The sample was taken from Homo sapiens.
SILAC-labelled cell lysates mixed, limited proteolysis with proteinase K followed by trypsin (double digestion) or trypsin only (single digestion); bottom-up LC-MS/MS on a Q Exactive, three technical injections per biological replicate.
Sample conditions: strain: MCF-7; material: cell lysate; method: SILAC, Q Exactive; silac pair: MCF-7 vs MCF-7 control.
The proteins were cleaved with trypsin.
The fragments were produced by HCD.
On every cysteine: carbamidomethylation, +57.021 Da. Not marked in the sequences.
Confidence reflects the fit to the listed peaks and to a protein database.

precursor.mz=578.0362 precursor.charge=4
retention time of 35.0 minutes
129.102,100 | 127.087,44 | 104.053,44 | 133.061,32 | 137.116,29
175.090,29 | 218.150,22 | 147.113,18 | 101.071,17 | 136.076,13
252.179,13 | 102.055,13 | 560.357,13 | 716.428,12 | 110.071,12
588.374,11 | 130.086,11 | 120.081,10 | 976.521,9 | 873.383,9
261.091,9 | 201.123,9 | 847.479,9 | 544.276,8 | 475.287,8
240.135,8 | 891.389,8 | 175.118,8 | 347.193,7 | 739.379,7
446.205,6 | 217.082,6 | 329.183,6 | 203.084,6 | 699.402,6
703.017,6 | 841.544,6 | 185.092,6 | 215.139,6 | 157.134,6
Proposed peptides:
1. AMKDEEKMEIQEMQLKEAK [50%]
2. AMKDEEKMELQEMQLKEAK [50%]
Ion assignments, assuming the first: Q immonium = 101.071; E immonium = 102.055; M immonium = 104.053; y1-H2O = 129.102; y1-NH3 = 130.086; y1 = 147.113; a2 = 175.090; y2-NH3 = 201.123; b2 = 203.084; y2 = 218.150; y3-H2O = 329.183; y3 = 347.193; b4 = 446.205; y4 = 475.287; y9-NH3^2+ = 544.276; y5 = 588.374; y6-NH3 = 699.402; y17^3+ = 703.017; y6 = 716.428; y12^2+ = 739.379; y7 = 847.479; y8 = 976.521